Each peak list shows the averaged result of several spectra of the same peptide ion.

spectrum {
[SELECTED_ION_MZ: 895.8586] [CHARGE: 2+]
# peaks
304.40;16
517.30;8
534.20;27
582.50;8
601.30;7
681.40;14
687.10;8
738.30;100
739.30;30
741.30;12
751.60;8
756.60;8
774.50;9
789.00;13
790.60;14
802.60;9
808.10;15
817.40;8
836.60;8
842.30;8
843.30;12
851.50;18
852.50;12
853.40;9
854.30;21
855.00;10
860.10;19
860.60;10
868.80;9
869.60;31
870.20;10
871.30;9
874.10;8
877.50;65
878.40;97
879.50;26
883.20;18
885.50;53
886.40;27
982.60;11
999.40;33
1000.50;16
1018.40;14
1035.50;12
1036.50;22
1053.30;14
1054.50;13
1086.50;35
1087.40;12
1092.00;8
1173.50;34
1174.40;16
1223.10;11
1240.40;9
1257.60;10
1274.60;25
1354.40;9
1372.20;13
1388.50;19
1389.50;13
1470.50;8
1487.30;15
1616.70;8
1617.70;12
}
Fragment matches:
* 304.40 = y(2)
* 534.20 = y(4)
* 681.40 = y(5)
* 738.30 = y(6)
* 885.50 = y(7)
* 999.40 = y(8)
* 1086.50 = y(9)
* 1173.50 = y(10)
* 1274.60 = y(11)
* 1388.50 = y(12)
* 1053.30 = b(10)
* 1257.60 = b(12)
* 1616.70 = b(15)
* 601.30 = b(6)-NH3
* 687.10 = b(7)-H2O
* 1035.50 = b(10)-H2O
* 1036.50 = b(10)-NH3
* 1240.40 = b(12)-NH3
* 1354.40 = b(13)-H2O
* 1470.50 = b(14)-NH3
* 739.30 = y(6) isotope
* 886.40 = y(7) isotope
* 1000.50 = y(8) isotope
* 1087.40 = y(9) isotope
* 1174.40 = y(10) isotope
* 1389.50 = y(12) isotope
What it could be:
#1 SADENTSSNFGFDDER [very strong]
Modifications: none
Chemical formula: C72H103N21O33
Monoisotopic mass: 1789.7027 Da
Explained intensity: 49%
Bonds covered: 11 of 15
Protein: DYRK-family kinase pom1 (pom1, Q09690)
Organism: Schizosaccharomyces pombe
Order not fixed by the main ion series: S1-E4

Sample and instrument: Sample origin: Schizosaccharomyces pombe. Tandem mass spectra were obtained by CID. Fragments were measured at unit resolution, so match them within 0.5 m/z.